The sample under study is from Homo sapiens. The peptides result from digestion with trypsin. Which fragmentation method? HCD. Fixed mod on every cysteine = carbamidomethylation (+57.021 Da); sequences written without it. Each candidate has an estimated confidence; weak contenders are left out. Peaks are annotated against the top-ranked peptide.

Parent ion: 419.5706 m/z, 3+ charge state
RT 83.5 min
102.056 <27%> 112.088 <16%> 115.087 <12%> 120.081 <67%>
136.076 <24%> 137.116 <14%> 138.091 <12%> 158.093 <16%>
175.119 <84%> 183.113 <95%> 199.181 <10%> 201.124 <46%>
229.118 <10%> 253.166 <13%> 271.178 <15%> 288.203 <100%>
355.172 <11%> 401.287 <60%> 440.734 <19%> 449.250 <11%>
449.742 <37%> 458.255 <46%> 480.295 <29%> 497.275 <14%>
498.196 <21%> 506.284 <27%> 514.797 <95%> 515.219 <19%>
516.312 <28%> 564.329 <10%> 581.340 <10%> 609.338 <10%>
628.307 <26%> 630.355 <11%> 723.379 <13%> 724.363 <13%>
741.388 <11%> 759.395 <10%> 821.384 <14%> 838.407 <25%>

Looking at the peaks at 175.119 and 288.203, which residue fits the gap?
It works out to 113.084, which fits leucine or isoleucine (L/I) (residue mass 113.084).

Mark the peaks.
175.119 is y1 | 288.203 is y2 | 401.287 is y3 | 516.312 is y4 | 630.355 is y5 | 759.395 is y6 | 458.255 is y7^2 | 514.797 is y8^2 | 564.329 is y9^2 | 229.118 is b2 | 741.388 is b6 | 158.093 is y1-17 | 271.178 is y2-17 | 449.250 is y7-18^2 | 449.742 is y7-17^2 | 506.284 is y8-17^2 | 480.295 is b4-18 | 609.338 is b5-18 | 723.379 is b6-18 | 724.363 is b6-17 | 838.407 is b7-18 | 102.056 is a1 | 201.124 is a2 | 515.219 is int(REND) | 112.088 is R-17 immonium

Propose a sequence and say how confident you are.
EVLRENDLLR
Match confidence: 0.99
Alternatives: none

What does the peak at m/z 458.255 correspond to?
The peak at m/z 458.255 belongs to y7^2, i.e. the last 7 residues (RENDLLR), charge 2+.

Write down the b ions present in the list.
b2 and b6.

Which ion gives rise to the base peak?
What appears at m/z 288.203 is y2, namely the last 2 residues (LR), charge 1+.